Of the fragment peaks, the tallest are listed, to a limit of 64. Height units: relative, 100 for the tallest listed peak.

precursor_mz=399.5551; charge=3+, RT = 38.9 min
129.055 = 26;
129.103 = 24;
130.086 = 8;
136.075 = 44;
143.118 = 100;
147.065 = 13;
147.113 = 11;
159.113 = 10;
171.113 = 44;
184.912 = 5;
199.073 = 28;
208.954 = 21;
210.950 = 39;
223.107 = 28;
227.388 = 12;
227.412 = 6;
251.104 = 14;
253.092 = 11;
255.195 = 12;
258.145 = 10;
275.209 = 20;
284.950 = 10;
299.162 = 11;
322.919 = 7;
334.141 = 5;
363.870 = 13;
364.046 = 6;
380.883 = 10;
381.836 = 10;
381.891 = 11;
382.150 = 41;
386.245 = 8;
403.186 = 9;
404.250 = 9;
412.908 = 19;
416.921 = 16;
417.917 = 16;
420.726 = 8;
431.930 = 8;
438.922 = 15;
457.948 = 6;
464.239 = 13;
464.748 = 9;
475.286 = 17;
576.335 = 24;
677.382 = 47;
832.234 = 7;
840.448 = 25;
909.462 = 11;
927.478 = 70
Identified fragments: y1 +K = 147.113, y2 +K = 275.209, y3 +E = 404.250, y4 +A = 475.286, y5 +T = 576.335, y6 +T = 677.382, y7 +Y = 840.448, y7++ = 420.726, y8 +S = 927.478, y8++ = 464.239, b2 +VA = 171.113, y1-H2O = 129.103, y1-NH3 = 130.086, y8-H2O = 909.462, a2 = 143.118, int SY-CO = 223.107, int SY = 251.104, int EK = 258.145, imm(Y) = 136.075
Candidates:
1. VAVSYTTAEKK | 0.99
Molecular formula: C53H89N13O18 | Precursor error: -1.2 ppm | Matched intensity: 56% | Bonds covered: 9 of 10 | Species: Streptococcus pneumoniae

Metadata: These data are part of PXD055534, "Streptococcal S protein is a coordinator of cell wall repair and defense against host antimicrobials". The origin of the sample is Streptococcus pneumoniae D39. Sample details: strain: D39; material: cell lysate; medium: C+Y medium; time: exponential phase (OD600 0.2); extract: GFP-Trap pull-down. Protease used: trypsin. MS/MS acquired on Orbitrap Exploris 480.